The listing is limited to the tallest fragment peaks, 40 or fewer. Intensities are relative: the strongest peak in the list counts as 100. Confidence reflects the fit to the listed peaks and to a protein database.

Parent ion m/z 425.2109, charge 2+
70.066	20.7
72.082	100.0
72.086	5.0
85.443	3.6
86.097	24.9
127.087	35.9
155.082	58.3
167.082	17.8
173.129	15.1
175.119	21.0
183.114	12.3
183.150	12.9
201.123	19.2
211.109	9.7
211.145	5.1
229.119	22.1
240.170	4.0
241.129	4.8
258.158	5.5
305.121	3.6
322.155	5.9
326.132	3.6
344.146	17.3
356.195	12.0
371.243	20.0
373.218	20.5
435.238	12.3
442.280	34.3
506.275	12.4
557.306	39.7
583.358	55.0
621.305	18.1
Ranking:
1. IDDLM[+15.9949]AR, probable
Modifications: oxidation on M5 | Theoretical neutral mass: 848.4062 Da | Mass error: +1.2 ppm | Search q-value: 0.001 | Precursor neutral mass: 848.407 Da | Cleavage: one end was not made by the enzyme | Order not shown by the fragments: I1-D2, L4-A6
Interpreted peaks:
70.066	20.7 "?"
72.082	100.0 "?"
72.086	5.0 "?"
85.443	3.6 "?"
86.097	24.9 "Imm-L/I"
127.087	35.9 "?"
155.082	58.3 "?"
167.082	17.8 "?"
173.129	15.1 "?"
175.119	21.0 "y1"
183.114	12.3 "?"
183.150	12.9 "?"
201.123	19.2 "a2"
211.109	9.7 "b2-H2O"
211.145	5.1 "?"
229.119	22.1 "b2"
240.170	4.0 "?"
241.129	4.8 "?"
258.158	5.5 "?"
305.121	3.6 "?"
322.155	5.9 "?"
326.132	3.6 "b3-H2O"
344.146	17.3 "b3"
356.195	12.0 "?"
371.243	20.0 "?"
373.218	20.5 "?"
435.238	12.3 "?"
442.280	34.3 "y4-CH4SO"
506.275	12.4 "y4"
557.306	39.7 "y5-CH4SO"
583.358	55.0 "?"
621.305	18.1 "y5"

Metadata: Proteolysis was carried out with trypsin. The experiment used HCD for fragmentation.